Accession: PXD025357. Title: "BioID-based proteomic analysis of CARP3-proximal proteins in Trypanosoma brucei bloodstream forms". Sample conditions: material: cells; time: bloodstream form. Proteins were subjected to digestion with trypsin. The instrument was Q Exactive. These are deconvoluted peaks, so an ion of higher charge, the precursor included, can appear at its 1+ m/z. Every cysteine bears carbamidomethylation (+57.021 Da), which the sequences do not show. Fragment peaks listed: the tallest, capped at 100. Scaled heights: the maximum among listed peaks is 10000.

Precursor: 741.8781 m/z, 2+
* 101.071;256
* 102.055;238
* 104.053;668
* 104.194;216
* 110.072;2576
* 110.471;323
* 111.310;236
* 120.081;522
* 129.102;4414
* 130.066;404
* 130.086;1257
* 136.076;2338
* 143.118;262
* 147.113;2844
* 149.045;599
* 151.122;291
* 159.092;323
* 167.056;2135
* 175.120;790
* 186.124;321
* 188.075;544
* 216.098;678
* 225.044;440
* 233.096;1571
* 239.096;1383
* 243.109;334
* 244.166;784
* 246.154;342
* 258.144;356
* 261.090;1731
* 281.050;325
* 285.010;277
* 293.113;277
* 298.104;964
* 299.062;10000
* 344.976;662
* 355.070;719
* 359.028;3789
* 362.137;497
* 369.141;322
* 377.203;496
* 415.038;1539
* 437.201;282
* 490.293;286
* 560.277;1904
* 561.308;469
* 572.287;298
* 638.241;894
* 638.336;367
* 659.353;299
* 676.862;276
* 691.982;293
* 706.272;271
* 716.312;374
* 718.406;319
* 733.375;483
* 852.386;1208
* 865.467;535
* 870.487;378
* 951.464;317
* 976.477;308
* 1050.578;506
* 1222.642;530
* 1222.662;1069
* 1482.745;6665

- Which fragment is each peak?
  1482.745 (precursor); 129.102 (y(1)-18); 147.113 (y(1)); 261.090 (b(2)); 233.096 (a(2)); 130.086 (y(1)-17); 1222.662 (y(11)); 104.053 (immonium M); 865.467 (y(7)); 120.081 (immonium F); 1050.578 (y(9)); 362.137 (b(3)); 377.203 (y(3)); 733.375 (precursor-17(2+)); 561.308 (y(10)(2+)); 258.144 (y(2)-18); 718.406 (y(6)); 490.293 (y(4)); 102.055 (immonium E)

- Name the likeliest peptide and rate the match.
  {"METAGKFEVLTQ(+0.98)K": "very strong"}

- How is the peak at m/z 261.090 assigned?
  That's b(2) at m/z 261.090, in other words the first 2 residues (ME), charge 1+.

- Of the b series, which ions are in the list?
  b2 and b3.

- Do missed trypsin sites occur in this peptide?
  Yes, 1; the enzyme did not cut after K6.